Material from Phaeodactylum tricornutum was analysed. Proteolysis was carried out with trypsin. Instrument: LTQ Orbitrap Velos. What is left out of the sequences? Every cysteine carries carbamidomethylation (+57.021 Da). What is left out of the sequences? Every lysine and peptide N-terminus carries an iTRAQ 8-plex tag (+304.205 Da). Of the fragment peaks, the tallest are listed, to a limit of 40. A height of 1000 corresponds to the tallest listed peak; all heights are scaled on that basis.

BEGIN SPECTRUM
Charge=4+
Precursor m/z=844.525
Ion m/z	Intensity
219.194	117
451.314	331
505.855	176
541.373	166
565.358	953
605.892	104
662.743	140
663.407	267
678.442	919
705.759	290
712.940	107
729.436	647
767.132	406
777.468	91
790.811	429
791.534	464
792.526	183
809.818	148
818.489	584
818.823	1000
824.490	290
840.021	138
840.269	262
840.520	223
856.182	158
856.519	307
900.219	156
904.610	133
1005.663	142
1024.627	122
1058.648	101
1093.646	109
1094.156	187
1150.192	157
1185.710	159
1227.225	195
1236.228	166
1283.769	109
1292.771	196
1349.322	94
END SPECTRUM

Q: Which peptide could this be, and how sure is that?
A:
- RPLLIIAEDVEKEALATLILNK | 0.99

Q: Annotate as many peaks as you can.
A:
y1+ +K	451.314
y2+ +N	565.358
y3+ +L	678.442
y4+ +I	791.534
y5+ +L	904.610
y6+ +T	1005.663
b6++	505.855
b7++ +A	541.373
b8++ +E	605.892
b9++ +D	663.407
b10++ +V	712.940
b11++ +E	777.468
b12+++ +K	662.743
b13+++ +E	705.759
b14++ +A	1093.646
b14+++	729.436
b15++ +L	1150.192
b15+++	767.132
b16++ +A	1185.710
b16+++	790.811
b17++ +T	1236.228
b17+++	824.490
b18++ +L	1292.771
b19++ +I	1349.322
b17-H2O++	1227.225
b18-H2O++	1283.769
parent-H2O++++	840.021
parent-NH3++++	840.269
parent-NH3++++ isotope	840.520
b14++ isotope	1094.156

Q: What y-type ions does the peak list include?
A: y1, y2, y3, y4, y5 and y6.

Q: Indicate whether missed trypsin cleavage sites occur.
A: 1 missed: after K12.

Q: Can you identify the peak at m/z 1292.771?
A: m/z 1292.771 represents b18++, namely the first 18 residues (RPLLIIAEDVEKEALATL), charge 2+.

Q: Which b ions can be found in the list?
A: b6, b7, b8, b9, b10, b11, b12, b13, b14, b15, b16, b17, b18 and b19.